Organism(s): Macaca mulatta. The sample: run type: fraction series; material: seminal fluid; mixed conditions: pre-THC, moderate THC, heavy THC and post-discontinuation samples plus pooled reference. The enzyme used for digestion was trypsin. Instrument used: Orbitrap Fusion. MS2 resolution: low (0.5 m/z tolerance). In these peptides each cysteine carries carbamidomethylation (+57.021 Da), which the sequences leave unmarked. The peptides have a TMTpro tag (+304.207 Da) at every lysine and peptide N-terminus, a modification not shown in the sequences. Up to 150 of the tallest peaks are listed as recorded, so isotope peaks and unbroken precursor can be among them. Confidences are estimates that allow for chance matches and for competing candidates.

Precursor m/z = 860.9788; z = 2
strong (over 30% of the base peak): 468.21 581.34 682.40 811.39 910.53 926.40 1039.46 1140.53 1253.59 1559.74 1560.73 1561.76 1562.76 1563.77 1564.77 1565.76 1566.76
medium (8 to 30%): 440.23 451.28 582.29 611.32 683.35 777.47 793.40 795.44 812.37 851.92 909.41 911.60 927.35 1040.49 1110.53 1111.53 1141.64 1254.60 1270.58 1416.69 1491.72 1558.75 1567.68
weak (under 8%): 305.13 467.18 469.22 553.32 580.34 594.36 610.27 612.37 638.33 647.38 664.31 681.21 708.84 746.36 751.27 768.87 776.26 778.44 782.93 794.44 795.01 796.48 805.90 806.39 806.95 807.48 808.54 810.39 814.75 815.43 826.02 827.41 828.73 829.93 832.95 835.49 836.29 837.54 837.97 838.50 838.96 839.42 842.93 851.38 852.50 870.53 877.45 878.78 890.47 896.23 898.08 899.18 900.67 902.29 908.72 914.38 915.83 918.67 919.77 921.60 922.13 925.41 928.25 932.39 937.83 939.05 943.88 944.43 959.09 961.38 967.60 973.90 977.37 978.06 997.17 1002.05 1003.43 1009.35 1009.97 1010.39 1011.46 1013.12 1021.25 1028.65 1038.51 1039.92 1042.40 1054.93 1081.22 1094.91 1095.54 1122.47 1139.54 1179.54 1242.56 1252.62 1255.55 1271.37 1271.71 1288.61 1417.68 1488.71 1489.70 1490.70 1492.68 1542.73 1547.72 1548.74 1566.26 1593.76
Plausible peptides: {"YITLDEACK": 0.99}
Mods: only the fixed ones; Molecular formula: C64[13C]14H127N13[15N]4O23S; Cleavages seen: 7 of 8; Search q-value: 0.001
Fragment matches: [(910.53, "b(5)"), (811.39, "y(4)"), (1140.53, "y(7)"), (682.40, "b(3) or y(3)"), (1253.59, "y(8)"), (1039.46, "y(6)"), (468.21, "b(1)"), (926.40, "y(5)"), (581.34, "b(2)"), (611.32, "y(2)"), (1110.53, "b(7)"), (795.44, "b(4)"), (911.60, "b(5)+i"), (812.37, "y(4)+i"), (1141.64, "y(7)+i"), (1270.58, "b(8)"), (451.28, "y(1)"), (1254.60, "y(8)+i"), (851.92, "precursor-H2O²⁺"), (440.23, "a(1)"), (927.35, "y(5)+i"), (909.41, "y(5)-NH3"), (1111.53, "b(7)+i"), (793.40, "y(4)-H2O"), (777.47, "b(4)-H2O"), (582.29, "b(2)+i"), (553.32, "a(2)"), (469.22, "b(1)+i"), (1252.62, "b(8)-H2O"), (612.37, "y(2)+i"), (778.44, "b(4)-H2O+i"), (796.48, "b(4)+i")]